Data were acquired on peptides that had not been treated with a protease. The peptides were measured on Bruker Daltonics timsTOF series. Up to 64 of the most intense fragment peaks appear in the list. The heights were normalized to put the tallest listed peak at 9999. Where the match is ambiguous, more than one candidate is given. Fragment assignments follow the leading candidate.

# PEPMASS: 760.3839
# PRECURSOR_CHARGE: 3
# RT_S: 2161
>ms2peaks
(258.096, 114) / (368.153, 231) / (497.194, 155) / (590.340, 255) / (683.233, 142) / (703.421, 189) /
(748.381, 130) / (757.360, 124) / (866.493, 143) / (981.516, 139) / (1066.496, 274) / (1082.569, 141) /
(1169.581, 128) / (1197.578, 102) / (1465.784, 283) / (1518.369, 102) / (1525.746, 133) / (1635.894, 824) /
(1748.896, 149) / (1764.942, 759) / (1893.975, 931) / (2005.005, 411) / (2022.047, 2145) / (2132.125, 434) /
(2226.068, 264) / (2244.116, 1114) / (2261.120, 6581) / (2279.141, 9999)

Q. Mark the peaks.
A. y(5) at 590.340 | y(6) +I at 703.421 | y(7) +Y at 866.493 | y(8) +D at 981.516 | y(9) +T at 1082.569 | y(12) +NRL at 1465.784 | y(14) +GI at 1635.894 | y(15) +E at 1764.942 | y(16) +E at 1893.975 | y(17) +Q at 2022.047 | b(10) at 1197.578 | b(18) at 2132.125 | y(17)-NH3 at 2005.005 | b(3)-H2O at 368.153 | b(4)-H2O at 497.194 | b(9)-H2O at 1066.496 | a(10) at 1169.581 | prec at 2279.141

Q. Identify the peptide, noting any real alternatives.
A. EQQEEGINRLTDYISKVKE (confident)

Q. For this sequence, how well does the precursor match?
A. A theoretical m/z of 760.3886 puts the error at -6.2 ppm.